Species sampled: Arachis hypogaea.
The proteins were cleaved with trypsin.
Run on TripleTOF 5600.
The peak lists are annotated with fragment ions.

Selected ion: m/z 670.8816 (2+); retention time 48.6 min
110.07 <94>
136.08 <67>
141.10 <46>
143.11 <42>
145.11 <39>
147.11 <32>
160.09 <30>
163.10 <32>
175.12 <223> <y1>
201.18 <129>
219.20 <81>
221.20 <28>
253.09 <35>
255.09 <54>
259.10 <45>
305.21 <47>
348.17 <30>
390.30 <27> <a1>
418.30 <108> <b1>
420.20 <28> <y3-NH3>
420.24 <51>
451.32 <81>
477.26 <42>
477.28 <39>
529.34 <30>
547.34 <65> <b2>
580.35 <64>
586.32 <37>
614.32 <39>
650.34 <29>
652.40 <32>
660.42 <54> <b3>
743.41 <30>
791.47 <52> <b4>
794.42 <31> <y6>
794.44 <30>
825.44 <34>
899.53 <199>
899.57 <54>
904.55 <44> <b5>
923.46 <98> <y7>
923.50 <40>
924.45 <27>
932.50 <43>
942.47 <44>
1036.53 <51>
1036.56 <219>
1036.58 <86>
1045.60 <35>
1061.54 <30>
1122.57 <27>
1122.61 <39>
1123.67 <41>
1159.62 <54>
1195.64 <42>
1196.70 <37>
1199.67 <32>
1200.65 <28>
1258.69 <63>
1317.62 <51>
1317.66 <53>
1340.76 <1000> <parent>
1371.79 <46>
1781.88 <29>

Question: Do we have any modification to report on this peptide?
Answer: Yes. Reportable: an iTRAQ 8-plex tag on the N-terminus.

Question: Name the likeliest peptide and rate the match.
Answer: [iTRAQ8plex]-LELMLFDR
Probability: 99%